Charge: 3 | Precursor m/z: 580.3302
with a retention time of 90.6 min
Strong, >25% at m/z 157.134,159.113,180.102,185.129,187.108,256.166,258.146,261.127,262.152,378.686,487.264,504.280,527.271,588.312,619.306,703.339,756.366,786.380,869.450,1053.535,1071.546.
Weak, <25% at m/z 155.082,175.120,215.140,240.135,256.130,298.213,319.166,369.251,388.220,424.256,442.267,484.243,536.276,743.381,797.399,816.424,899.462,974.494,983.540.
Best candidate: SVALAILPGTLDTPTNR
Posterior probability: 0.99
Theoretical neutral mass: 1737.9625 Da
Error: +3.6 ppm
Backbone bonds with an ion: 10 of 16
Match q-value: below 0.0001
Protein: Dihydropteridine reductase (qdprb.2, A0A2R8PY37)
Residues: 187-203
Protein's organism: Danio rerio
Precursor neutral mass: 1737.969 Da
Order not fixed by the main ion series: S1-V2, L4-A5, G9-T10, P14-N16
Ions assigned: 155.082 (int PG), 157.134 (int AL-CO), 159.113 (a2), 175.120 (y1), 185.129 (int AL), 187.108 (b2), 215.140 (int TL), 240.135 (b3-H2O), 256.130 (int PGT), 256.166 (int ALA), 258.146 (b3), 298.213 (int LAI), 369.251 (int ALAI), 424.256 (b5-H2O), 442.267 (b5), 484.243 (int PGTLD), 487.264 (y4), 527.271 (y10-H2O^2+), 536.276 (y10^2+), 588.312 (y5), 703.339 (y6), 816.424 (y7), 899.462 (y8-H2O), 974.494 (y9), 1053.535 (y10-H2O), 1071.546 (y10)
Probably mixed in: KQELEEILHDLESR, 3+, precursor 580.31. Ions: 262.152 (y2), 504.280 (y4), 619.306 (y5), 756.366 (y6), 869.450 (y7), 983.540 (b8)

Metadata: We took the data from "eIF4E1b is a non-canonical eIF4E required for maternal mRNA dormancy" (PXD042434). Sample species: Danio rerio. enzyme=trypsin. Spectra were acquired by HCD fragmentation.